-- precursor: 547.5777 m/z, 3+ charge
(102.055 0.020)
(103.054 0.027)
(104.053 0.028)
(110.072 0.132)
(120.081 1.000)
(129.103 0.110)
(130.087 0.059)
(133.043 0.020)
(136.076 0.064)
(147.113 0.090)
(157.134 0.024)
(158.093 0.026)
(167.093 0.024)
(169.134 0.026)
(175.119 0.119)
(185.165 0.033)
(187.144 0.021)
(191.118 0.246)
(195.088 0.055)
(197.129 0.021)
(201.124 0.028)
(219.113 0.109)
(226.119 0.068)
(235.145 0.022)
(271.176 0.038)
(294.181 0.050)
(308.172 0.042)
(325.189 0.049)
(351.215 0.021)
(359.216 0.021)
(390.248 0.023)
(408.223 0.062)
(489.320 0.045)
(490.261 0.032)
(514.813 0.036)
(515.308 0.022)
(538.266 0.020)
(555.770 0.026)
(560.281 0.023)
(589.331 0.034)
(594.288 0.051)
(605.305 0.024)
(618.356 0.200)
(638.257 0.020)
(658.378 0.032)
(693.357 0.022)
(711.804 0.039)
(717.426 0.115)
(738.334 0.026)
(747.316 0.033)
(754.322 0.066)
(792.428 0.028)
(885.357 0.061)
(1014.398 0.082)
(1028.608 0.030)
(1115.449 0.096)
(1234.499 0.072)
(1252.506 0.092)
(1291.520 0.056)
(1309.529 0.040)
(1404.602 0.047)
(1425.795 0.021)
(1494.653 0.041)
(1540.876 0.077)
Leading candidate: FALGHTEMC[+57.0215]GENFK (confidence 99%)
Mods: carbamidomethylation on C9 | Calculated mass: 1639.7123 Da | Share of listed intensity explained: 64% | From protein: Retrotransposon hot spot (RHS) protein, putative retrotransposon hot spot protein 4 (RHS4), putative (TB927.1.120, Q8IFI8) | Residues: 271-284 | Protein's organism: Trypanosoma brucei | Observed mass: 1639.711 Da | Order not fixed by the main ion series: F1-A2, G10-E11
Fragment annotation: 102.055 = immonium E; 104.053 = immonium M; 110.072 = immonium H; 120.081 = immonium F; 129.103 = y1-H2O; 130.087 = y1-NH3; 133.043 = immonium C(cam); 147.113 = y1; 167.093 = internal GH-CO; 191.118 = a2; 195.088 = internal GH; 219.113 = b2; 294.181 = y2; 308.172 = internal LGH; 408.223 = y3; 594.288 = y5; 711.804 = y12++; 754.322 = y6; 885.357 = y7; 1014.398 = y8; 1115.449 = y9; 1234.499 = y10-H2O; 1252.506 = y10; 1291.520 = y11-H2O; 1309.529 = y11; 1404.602 = y12-H2O

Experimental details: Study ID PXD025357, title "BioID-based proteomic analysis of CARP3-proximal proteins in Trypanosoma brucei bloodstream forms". Taxonomy: Trypanosoma brucei. The sample: material: cells; time: bloodstream form. Digestion of the proteins employed trypsin. Which instrument? Q Exactive. Fragments with a clear isotope pattern were recalculated as singly charged ions.